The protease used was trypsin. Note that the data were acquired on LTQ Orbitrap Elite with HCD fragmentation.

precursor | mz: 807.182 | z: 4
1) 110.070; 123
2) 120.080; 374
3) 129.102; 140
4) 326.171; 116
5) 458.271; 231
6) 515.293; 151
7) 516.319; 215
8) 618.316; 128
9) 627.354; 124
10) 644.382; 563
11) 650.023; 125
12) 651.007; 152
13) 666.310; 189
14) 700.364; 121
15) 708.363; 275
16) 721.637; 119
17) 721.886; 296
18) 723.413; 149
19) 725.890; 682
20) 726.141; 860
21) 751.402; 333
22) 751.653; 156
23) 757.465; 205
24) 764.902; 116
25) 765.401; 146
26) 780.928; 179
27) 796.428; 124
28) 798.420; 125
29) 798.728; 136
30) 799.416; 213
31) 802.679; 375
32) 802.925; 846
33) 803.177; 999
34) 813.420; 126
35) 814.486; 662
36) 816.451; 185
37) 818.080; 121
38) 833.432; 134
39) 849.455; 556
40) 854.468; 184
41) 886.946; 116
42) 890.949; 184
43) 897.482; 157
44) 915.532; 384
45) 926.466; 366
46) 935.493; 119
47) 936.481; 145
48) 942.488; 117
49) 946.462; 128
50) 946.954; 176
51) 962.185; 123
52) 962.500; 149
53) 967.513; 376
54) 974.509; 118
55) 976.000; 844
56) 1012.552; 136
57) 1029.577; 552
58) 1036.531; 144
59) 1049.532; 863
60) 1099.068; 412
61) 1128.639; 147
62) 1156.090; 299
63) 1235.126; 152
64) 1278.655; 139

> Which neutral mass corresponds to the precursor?
Neutral mass: 3224.699 Da; formula: (m/z − 1.00728) × 4.

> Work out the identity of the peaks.
516.319 -> y4, 644.382 -> y5 +Q, 757.465 -> y6 +L, 814.486 -> y7 +G, 915.532 -> y8 +T, 458.271 -> y8++, 1029.577 -> y9 +N, 515.293 -> y9++, 1128.639 -> y10 +V, 723.413 -> y13++ +AVF, 780.928 -> y14++ +D, 849.455 -> y15++ +H, 650.023 -> y17+++ +HL, 816.451 -> y21+++, 967.513 -> y25+++, 725.890 -> y25++++, 326.171 -> b3 +[-17.0265]-QLT, 666.310 -> b6 +PNE, 1036.531 -> b9 +IKE, 1278.655 -> b11 +LE, 708.363 -> b12++ +H, 764.902 -> b13++ +L, 833.432 -> b14++ +H, 890.949 -> b15++ +D, 926.466 -> b16++ +A, 976.000 -> b17++ +V, 651.007 -> b17+++, 1049.532 -> b18++ +F, 1099.068 -> b19++ +V, 1156.090 -> b20++ +N, 1235.126 -> b22++ +TG, 129.102 -> y1-H2O, 627.354 -> y5-NH3, 1012.552 -> y9-NH3, 897.482 -> y16-NH3++, 802.679 -> p-H2O++++, 802.925 -> p-NH3++++, 110.070 -> immonium H, 120.080 -> immonium F, 726.141 -> y25++++ isotope, 765.401 -> b13++ isotope, 803.177 -> p-NH3++++ isotope

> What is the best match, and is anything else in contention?
[-17.0265]-QLTPNEIKELEHLHDAVFVNTGLQNVRK, 99%